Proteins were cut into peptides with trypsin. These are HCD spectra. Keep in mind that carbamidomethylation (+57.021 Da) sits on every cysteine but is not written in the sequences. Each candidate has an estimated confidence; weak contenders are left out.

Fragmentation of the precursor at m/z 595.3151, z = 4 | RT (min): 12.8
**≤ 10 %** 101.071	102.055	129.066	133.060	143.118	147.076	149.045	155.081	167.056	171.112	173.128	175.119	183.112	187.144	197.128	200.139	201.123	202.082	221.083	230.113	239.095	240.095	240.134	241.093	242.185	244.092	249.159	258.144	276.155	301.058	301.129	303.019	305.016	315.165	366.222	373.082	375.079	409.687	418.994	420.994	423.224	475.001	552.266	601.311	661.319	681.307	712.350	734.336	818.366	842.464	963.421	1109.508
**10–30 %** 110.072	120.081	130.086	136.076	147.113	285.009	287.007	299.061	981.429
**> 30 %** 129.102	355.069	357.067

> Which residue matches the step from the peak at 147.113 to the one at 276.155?
The gap amounts to 129.042; the matching residue is glutamate (E) at residue mass 129.043.

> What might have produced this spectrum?
IKKTQDQISNIKYHEEFEK
Confidence: 0.99

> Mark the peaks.
y1-H2O: 129.102
Y immonium: 136.076
H immonium: 110.072
y1: 147.113
F immonium: 120.081
y1-NH3: 130.086
y7: 981.429
y6: 818.366
E immonium: 102.055
Q immonium: 101.071
y11(2+): 712.350
y5: 681.307
y2-H2O: 258.144
y3: 423.224
y4: 552.266
b2: 242.185
b7: 842.464
y7-H2O: 963.421
y2: 276.155
int ISN: 315.165
y6(2+): 409.687